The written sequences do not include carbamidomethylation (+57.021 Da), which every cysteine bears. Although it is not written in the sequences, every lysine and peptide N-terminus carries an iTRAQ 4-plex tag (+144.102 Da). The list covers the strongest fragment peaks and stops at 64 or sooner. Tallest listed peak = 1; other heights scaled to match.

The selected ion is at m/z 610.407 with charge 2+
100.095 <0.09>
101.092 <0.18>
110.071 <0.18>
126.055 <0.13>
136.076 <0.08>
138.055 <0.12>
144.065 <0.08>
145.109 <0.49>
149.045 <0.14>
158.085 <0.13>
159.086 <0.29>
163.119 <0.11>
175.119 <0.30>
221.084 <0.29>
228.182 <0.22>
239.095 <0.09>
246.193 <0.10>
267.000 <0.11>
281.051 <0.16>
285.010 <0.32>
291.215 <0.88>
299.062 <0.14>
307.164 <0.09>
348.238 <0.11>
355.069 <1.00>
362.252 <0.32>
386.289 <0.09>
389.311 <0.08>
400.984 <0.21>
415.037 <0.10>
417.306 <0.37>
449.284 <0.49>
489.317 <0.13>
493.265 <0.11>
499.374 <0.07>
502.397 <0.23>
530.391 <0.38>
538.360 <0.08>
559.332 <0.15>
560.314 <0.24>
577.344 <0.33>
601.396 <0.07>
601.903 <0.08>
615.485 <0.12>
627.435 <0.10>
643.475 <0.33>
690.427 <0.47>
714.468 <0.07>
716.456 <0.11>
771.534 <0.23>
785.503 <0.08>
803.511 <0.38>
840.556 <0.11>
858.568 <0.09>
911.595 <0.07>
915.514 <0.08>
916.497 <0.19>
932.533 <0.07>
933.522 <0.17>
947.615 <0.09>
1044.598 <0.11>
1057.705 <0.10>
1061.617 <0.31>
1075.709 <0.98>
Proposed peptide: KIIQSAK
Assignment confidence: firm, 99%
Modifications: only the fixed ones; Intensity explained: 43%; Bonds covered: 6 of 6; Neutral mass: 1218.799 Da
Labelled peaks:
mz,ion
145.109,tag ion
291.215,y1+
362.252,y2+
389.311,a1+
417.306,b1+
449.284,y3+
502.397,a2+
530.391,b2+
559.332,y4-H2O+
560.314,y4-NH3+
577.344,y4+
615.485,a3+
643.475,b3+
690.427,y5+
771.534,b4+
785.503,y6-H2O+
803.511,y6+
840.556,b5-H2O+
858.568,b5+
911.595,b6-H2O+

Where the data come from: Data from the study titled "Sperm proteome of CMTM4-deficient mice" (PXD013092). Source species: Mus musculus. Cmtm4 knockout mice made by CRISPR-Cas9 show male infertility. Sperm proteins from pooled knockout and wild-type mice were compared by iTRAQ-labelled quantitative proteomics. Sample conditions: material: sperm; itraq mix: Cmtm4 knockout and wild type. The digestion used trypsin. Tandem mass spectra were obtained on Q Exactive.